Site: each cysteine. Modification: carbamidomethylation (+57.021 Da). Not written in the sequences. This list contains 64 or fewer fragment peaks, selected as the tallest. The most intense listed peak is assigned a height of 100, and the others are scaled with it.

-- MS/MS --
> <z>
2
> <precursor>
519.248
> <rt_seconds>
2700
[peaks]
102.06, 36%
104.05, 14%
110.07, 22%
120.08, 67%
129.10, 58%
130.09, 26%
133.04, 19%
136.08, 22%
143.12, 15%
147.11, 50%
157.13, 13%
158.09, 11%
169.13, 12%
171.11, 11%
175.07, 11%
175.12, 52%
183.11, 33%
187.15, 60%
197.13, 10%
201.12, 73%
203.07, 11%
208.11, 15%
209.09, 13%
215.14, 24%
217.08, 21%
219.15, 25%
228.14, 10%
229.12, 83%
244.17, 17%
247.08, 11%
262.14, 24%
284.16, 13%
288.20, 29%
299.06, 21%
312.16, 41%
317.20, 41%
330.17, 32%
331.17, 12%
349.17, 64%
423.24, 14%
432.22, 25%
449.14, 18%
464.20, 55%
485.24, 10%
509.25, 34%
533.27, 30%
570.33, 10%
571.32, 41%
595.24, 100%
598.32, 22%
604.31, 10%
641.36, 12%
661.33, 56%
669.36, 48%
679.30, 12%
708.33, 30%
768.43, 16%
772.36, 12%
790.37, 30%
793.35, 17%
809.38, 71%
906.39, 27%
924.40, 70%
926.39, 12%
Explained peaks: immonium M 104.05 | y1-H2O 129.10 | y1-NH3 130.09 | y1 147.11 | int DS-CO 175.07 | int TI-CO 187.15 | int TI-H2O 197.13 | a2 201.12 | int DS 203.07 | int TI 215.14 | int DT 217.08 | b2 229.12 | int MD 247.08 | y2 262.14 | b3-H2O 312.16 | b3 330.17 | y3-H2O 331.17 | y3 349.17 | int MDSD 449.14 | y4 464.20 | y5 595.24 | y6 708.33 | y7 809.38 | y8-H2O 906.39 | y8 924.40
Possible sequences:
  IDTIMDSDK - 99%
Modified residues: none
Calculated mass: 1036.4747 Da
Share of listed intensity explained: 52%
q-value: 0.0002
Protein match: Multiple drug resistance-associated protein-like transporter 1 (MLT1, Q5A762)
Observed mass: 1036.481 Da

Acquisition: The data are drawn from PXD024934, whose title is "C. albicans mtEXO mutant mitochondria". The sample is from Candida albicans. Recorded for this sample: material: isolated mitochondria; extract: FASP trypsin digest. Cleavage enzyme: trypsin. MS instrument: LTQ Orbitrap Elite | fragmentation: HCD.